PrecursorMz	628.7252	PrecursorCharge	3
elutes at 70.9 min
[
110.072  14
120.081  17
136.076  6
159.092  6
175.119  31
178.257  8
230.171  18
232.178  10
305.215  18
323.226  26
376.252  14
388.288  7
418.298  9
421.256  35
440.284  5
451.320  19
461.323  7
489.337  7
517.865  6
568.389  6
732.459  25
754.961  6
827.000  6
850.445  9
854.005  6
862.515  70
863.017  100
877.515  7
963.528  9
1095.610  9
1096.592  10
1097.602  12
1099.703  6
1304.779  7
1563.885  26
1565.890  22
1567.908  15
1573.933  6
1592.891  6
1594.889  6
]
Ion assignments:
ion	m/z
y1+	175.119
y3+	421.256
y7+	850.445
y8+	963.528
y10++	754.961
b1+	376.252
b2+	489.337
b3++	461.323
b4++	517.865
b5++	568.389
b8++	732.459
F immonium	120.081
whole tag	305.215
Possible peptides:
- [TMTpro]-AIK[TMTpro]LTVNDFVR, probability 99%
PTMs: a TMTpro tag on the N-terminus and a TMTpro tag on K3
Elemental formula: C74[13C]14H148N18[15N]4O22
Calculated monoisotopic mass: 1883.1490 Da
Precursor error: +2.5 ppm
Cleavages seen: 7 of 10

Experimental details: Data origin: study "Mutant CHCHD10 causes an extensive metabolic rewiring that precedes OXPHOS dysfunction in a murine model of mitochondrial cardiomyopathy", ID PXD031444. This one is from Mus musculus. Sample conditions: material: heart. Protein digestion was performed with trypsin. The spectra come from Orbitrap Fusion Lumos, and fragmentation was by HCD.